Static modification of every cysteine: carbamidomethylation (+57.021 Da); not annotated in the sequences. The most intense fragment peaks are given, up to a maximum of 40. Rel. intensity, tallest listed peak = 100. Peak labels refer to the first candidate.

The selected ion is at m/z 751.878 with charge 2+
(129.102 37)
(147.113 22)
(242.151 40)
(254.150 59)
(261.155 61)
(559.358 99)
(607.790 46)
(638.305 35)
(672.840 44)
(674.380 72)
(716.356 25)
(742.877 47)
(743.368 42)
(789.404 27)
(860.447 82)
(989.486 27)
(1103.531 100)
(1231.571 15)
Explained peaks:
- 147.113: y1 +K
- 261.155: y2 +N
- 559.358: y5 +GLK
- 674.380: y6 +N(+0.98)
- 789.404: y7 +D
- 860.447: y8 +A
- 989.486: y9 +E
- 1103.531: y10 +N
- 1231.571: y11 +Q
- 672.840: y12++ +I
- 716.356: y13++ +S
- 129.102: y1-H2O
- 607.790: y11-NH3++
- 254.150: b3-H2O
- 742.877: precursor-H2O++
- 743.368: precursor-NH3++
- 242.151: internal IQ
Possible identities:
- ASIQNEADN(+0.98)GLKNK 0.99
Mods: deamidation on N9
Chemical formula: C61H103N19O25
Matched intensity: 96%
Cleavages seen: 11 of 13
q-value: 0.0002
Protein: Peptidyl-prolyl cis-trans isomerase (ppiB, Q88IU6)
Location: 68-81
Taxon: Pseudomonas putida
Measured neutral mass: 1501.741 Da

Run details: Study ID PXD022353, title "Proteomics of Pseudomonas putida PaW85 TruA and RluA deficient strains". Taxon: Pseudomonas putida KT2440. The sample: strain: PaW85 (KT2440 isogenic); material: whole cells; genotype: truA deletion; medium: M9 glucose + casamino acids; time: mid-log phase. Digestion enzyme: trypsin. The peptides were measured on LTQ Orbitrap XL.